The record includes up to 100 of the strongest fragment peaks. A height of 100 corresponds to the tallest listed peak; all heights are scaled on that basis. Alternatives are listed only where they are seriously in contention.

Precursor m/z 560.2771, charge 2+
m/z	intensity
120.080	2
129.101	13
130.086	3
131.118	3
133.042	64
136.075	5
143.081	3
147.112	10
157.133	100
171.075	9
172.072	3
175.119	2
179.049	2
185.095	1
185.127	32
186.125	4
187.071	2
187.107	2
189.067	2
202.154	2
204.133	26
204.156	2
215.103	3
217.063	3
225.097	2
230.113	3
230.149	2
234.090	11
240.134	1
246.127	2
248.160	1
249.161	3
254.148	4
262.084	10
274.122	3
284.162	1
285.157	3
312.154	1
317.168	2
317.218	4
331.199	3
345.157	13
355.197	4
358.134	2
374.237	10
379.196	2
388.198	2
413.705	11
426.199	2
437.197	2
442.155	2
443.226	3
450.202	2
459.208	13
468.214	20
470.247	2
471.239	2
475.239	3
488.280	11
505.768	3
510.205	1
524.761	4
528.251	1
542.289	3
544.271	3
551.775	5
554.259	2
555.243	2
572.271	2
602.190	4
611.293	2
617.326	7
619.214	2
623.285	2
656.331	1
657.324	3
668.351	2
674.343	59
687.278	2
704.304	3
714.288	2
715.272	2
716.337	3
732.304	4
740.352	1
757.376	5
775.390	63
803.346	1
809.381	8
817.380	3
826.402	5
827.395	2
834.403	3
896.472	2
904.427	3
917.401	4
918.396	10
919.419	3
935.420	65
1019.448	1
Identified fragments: 147.112 (y1) | 204.133 (y2) | 317.218 (y3) | 374.237 (y4) | 488.280 (y5) | 617.326 (y6) | 674.343 (y7) | 775.390 (y8) | 388.198 (y8++) | 935.420 (y9) | 468.214 (y9++) | 524.761 (y10++) | 185.127 (b2) | 345.157 (b3) | 129.101 (y1-H2O) | 130.086 (y1-NH3) | 187.107 (y2-NH3) | 656.331 (y7-H2O) | 757.376 (y8-H2O) | 379.196 (y8-H2O++) | 917.401 (y9-H2O) | 918.396 (y9-NH3) | 459.208 (y9-H2O++) | 157.133 (a2) | 172.072 (internal NG) | 187.071 (internal GE) | 234.090 (internal C[+57.0215]T-CO) | 246.127 (internal LC[+57.0215]-CO) | 262.084 (internal C[+57.0215]T) | 274.122 (internal LC[+57.0215]) | 285.157 (internal NGI) | 358.134 (internal GENG) | 133.042 (imm. C(cam))
Peptide candidates:
- ALC[+57.0215]TGENGIGK | firm, 99%
Modifications: carbamidomethylation on C3 | Calculated mass: 1118.5390 Da | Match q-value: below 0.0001 | Species: Caenorhabditis elegans | Neutral mass: 1118.540 Da

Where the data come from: This sample is of Caenorhabditis elegans origin. Embryo extracts incubated with GFP-Trap beads, washed, boiled in SDS buffer, SDS-PAGE and in-gel digestion; nanoLC (C18, 73-min gradient) on Orbitrap Exploris 480 with FAIMS Pro (CV -45/-65), DDA, label-free quantification. Experimental condition: material: embryos; treatment: heat stress (26 °C); extract: GFP-Trap immunoprecipitation. Digest: trypsin. How were the spectra acquired? On Orbitrap Exploris 480, using HCD.